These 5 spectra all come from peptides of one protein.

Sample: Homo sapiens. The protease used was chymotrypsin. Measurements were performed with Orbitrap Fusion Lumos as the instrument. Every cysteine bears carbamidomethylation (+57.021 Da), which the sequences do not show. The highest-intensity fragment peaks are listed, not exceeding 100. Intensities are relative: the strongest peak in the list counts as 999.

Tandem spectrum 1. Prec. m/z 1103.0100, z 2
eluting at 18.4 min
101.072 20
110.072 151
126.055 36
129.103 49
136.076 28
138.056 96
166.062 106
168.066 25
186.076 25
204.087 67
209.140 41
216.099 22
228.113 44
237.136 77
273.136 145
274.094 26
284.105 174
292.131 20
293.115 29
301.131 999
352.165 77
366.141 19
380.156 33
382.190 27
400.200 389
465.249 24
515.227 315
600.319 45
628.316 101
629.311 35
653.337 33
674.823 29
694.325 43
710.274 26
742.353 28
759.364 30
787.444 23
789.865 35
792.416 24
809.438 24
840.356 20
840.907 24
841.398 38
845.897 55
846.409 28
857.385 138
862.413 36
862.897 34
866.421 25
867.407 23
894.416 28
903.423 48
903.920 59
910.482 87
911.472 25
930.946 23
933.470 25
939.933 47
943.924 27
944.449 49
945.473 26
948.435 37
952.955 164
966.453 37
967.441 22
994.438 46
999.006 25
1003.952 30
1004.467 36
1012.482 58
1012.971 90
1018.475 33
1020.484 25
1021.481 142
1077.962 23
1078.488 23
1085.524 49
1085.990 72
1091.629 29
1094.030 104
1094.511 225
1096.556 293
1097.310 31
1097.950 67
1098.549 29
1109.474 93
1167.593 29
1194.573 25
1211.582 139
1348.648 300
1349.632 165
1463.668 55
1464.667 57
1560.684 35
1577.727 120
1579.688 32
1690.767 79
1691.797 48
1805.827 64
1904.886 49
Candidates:
1. YHVDINDHDWTRKSQQY: 99%
Peak assignments:
101.07	imm Q
110.07	imm H
136.08	imm Y
209.14	int. HV-CO
216.10	int. SQ
237.14	int. HV
273.14	a2
292.13	y2-H2O
293.12	y2-NH3
301.13	b2
352.17	int. HVD
382.19	b3-H2O
400.20	b3
465.25	int. HVDI
515.23	b4
600.32	a5
628.32	b5
629.31	b5 iso1
653.34	y5
674.82	y10++
742.35	b6
792.42	y6-NH3
809.44	y6
840.36	b7-NH3
840.91	b13++
841.40	b13++ iso1
845.90	y13++
846.41	y13++ iso1
857.39	b7
894.42	y14-H2O++
903.42	y14++
903.92	y14++ iso1
910.48	y7
911.47	y7 iso1
939.93	b15-NH3++
943.92	y15-H2O++
944.45	y15-NH3++
948.44	b15++
952.96	y15++
966.45	a8
967.44	a8 iso1
994.44	b8
1003.95	b16-NH3++
1004.47	b16-NH3++ iso1
1012.48	b16++
1012.97	y16-NH3++
1021.48	y16++
1094.03	prec-H2O++
1094.51	prec-NH3++
1096.56	y8
1109.47	b9
1194.57	y9-NH3
1211.58	y9
1348.65	y10
1349.63	y10 iso1
1463.67	y11
1464.67	y11 iso1
1560.68	y12-NH3
1577.73	y12
1690.77	y13
1691.80	y13 iso1
1805.83	y14
1904.89	y15

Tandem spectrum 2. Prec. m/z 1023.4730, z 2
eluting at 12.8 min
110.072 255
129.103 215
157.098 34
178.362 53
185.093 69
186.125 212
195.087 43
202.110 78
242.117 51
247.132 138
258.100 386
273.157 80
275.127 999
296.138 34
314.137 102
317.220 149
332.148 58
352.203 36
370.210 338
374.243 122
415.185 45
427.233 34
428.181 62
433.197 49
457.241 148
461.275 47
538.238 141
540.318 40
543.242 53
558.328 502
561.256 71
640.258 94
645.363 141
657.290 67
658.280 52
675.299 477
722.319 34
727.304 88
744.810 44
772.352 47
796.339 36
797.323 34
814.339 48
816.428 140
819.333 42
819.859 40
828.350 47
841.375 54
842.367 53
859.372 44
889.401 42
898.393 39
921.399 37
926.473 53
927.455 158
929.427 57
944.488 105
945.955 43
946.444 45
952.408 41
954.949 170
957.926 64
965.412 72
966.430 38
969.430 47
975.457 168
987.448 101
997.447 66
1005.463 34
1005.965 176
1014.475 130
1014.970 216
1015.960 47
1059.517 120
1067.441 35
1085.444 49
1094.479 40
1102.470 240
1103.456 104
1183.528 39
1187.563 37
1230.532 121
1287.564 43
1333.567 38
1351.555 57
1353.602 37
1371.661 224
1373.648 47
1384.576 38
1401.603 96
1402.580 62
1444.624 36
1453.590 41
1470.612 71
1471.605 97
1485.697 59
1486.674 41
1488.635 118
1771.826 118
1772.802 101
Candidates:
1. HHGTQNPSQDQGNSPSGKGL: 99%
Peak assignments:
110.07	imm H
157.10	int. PS-CO
185.09	int. PS
186.13	int. GK
195.09	int. HG
242.12	int. PSG
247.13	a2
273.16	int. SGK
275.13	b2
296.14	int. HGT
314.14	b3-H2O
317.22	y3
332.15	b3
370.21	int. PSGK
374.24	y4
415.19	b4-H2O
427.23	int. PSGKG
428.18	int. PSQD
433.20	b4
461.28	y5
540.32	y6-H2O
543.24	b5-H2O
558.33	y6
561.26	b5
645.36	y7
657.29	b6-H2O
658.28	b6-NH3
675.30	b6
744.81	b14++
772.35	b7
816.43	y9
828.35	b16-NH3++
841.38	b8-H2O
842.37	b8-NH3
859.37	b8
926.47	y10-H2O
927.46	y10-NH3
929.43	b18++
944.49	y10
945.96	y19-H2O++
946.44	y19-NH3++
954.95	y19++
957.93	b19++
969.43	b9-H2O
987.45	b9
1014.48	prec-H2O++
1014.97	prec-NH3++
1059.52	y11
1085.44	b10-NH3
1102.47	b10
1103.46	b10 iso1
1187.56	y12
1230.53	b11
1287.56	b12
1371.66	y14
1384.58	b13-NH3
1401.60	b13
1470.61	b14-H2O
1471.61	b14-NH3
1485.70	y15
1488.64	b14
1771.83	y18
1772.80	y18 iso1

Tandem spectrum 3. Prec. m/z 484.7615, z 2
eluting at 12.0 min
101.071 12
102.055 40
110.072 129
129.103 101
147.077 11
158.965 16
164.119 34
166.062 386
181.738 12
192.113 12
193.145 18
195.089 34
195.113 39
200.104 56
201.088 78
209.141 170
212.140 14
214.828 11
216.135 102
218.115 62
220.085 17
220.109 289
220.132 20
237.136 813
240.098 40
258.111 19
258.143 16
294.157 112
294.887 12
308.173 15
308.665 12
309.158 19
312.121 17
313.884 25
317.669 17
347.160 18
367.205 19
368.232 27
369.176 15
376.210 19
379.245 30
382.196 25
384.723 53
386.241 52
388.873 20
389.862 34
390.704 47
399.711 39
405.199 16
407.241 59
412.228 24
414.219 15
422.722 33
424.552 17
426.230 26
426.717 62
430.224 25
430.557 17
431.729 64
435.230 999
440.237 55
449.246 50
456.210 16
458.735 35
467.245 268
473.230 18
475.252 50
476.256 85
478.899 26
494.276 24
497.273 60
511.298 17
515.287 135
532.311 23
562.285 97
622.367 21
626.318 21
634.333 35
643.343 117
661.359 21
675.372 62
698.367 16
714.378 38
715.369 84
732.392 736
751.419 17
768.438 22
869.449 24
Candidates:
1. VHGLSKEQA: 99%
Peak assignments:
101.07	imm Q
102.06	imm E
110.07	imm H
195.09	int. HG
200.10	y2-H2O
201.09	y2-NH3
209.14	a2
216.14	int. SK
218.12	y2
237.14	b2
240.10	int. EQ-H2O
258.11	int. EQ
258.14	int. KE
294.16	b3
308.17	int. HGL
347.16	y3
367.21	b7-H2O++
376.21	b7++
379.25	a4
386.24	int. GLSK
407.24	b4
426.23	y8-H2O++
426.72	y8-NH3++
431.73	b8-NH3++
435.23	y8++
440.24	b8++
475.25	y4
476.26	prec-NH3++
494.28	b5
562.29	y5
622.37	b6
675.37	y6
714.38	y7-H2O
715.37	y7-NH3
732.39	y7
751.42	b7
869.45	y8

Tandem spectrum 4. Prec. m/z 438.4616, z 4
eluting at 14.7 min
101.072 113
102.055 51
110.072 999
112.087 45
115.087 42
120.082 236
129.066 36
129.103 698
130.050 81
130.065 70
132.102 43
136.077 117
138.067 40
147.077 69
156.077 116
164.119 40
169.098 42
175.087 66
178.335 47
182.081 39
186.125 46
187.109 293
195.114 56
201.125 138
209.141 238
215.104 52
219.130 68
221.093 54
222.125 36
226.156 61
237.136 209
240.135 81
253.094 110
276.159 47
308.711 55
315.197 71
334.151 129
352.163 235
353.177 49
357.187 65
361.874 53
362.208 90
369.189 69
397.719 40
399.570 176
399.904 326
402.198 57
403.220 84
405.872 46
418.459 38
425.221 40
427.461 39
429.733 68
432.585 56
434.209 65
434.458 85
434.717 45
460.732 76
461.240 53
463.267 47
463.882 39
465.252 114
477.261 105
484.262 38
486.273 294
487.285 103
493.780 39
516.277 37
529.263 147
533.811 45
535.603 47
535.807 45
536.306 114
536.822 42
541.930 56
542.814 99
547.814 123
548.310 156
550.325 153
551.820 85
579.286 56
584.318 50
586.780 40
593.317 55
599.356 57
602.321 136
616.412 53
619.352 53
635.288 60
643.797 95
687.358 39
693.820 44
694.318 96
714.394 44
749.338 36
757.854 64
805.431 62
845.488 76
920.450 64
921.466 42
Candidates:
1. HVDINDHDWTRKSQ: 99%
Peak assignments:
101.07	imm Q
110.07	imm H
112.09	imm R-NH3
129.07	y1-H2O
130.05	y1-NH3
147.08	y1
209.14	a2
237.14	b2
334.15	b3-H2O
352.16	b3
353.18	y8+++
362.21	y3
403.22	y6++
434.21	prec-NH3++++
434.46	prec-NH3++++ iso1
434.72	prec-NH3++++ iso2
460.73	y7++
461.24	y7++ iso1
463.88	b11+++
465.25	b4
529.26	y8++
535.60	b13+++
579.29	b5
586.78	y9++
602.32	y5-NH3
619.35	y5
635.29	y10-NH3++
643.80	y10++
694.32	b6
749.34	y12-NH3++
757.85	y12++
805.43	y6
920.45	y7
921.47	y7 iso1

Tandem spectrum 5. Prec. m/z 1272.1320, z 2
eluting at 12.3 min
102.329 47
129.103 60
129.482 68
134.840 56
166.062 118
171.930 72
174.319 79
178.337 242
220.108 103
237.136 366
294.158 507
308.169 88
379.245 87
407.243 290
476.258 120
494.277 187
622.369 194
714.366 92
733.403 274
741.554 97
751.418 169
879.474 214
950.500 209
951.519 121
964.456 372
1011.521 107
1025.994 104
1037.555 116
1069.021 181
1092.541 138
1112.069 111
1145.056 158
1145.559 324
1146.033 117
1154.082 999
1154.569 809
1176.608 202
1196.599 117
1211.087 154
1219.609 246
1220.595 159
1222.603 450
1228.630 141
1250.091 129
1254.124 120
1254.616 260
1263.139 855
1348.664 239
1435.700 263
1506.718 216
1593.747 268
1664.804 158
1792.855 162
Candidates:
1. VHGLSKEQASASGAQKGRTQGGSQSS: 99%
Peak assignments:
237.14	b2
294.16	b3
308.17	int. HGL
379.25	a4
407.24	b4
476.26	b5-H2O
494.28	b5
622.37	b6
733.40	b7-H2O
751.42	b7
879.47	b8
950.50	b9
951.52	b9 iso1
964.46	y10
1011.52	b20++
1037.56	b10
1069.02	y22++
1092.54	y11
1112.07	b23++
1145.06	y24-H2O++
1145.56	y24-NH3++
1154.08	y24++
1154.57	y24++ iso1
1211.09	b25-NH3++
1219.61	b25++
1220.60	y12
1222.60	y25++
1263.14	prec-H2O++
1348.66	y14
1435.70	y15
1506.72	y16
1593.75	y17
1664.80	y18
1792.86	y19

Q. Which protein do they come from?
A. Semenogelin-2 (SEMG2, Q02383).

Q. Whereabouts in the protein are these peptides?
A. YHVDINDHDWTRKSQQY (69-85), HVDINDHDWTRKSQ (70-83), HHGTQNPSQDQGNSPSGKGL (136-155), VHGLSKEQA (168-176), VHGLSKEQASASGAQKGRTQGGSQSS (168-193).

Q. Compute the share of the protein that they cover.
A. They cover 11% of the protein, 63 of its 582 residues.